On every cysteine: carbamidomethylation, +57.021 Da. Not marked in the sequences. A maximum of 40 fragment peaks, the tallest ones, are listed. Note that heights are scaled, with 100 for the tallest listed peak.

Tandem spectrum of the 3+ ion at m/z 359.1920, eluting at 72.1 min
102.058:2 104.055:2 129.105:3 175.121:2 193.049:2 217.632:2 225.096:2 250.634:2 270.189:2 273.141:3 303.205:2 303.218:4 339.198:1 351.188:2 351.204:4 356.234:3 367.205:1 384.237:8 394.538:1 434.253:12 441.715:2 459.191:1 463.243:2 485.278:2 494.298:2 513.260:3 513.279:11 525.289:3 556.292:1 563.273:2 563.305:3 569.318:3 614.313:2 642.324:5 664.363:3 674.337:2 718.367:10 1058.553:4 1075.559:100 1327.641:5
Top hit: RLNEEMKR (99%)
Error: -5.8 ppm
Intensity explained: 26%
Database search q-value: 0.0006
Observed mass: 1074.554 Da
Ion assignments: 104.055 -> imm. M; 175.121 -> y1; 217.632 -> y3^2; 270.189 -> b2; 303.218 -> y2; 356.234 -> a3; 367.205 -> b3-17; 384.237 -> b3; 434.253 -> y3; 513.279 -> b4; 563.305 -> y4; 642.324 -> b5; 674.337 -> y5-18

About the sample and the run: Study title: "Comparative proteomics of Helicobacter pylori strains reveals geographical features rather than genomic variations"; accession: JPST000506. Sample conditions: organism: Helicobacter pylori. The protease here was trypsin.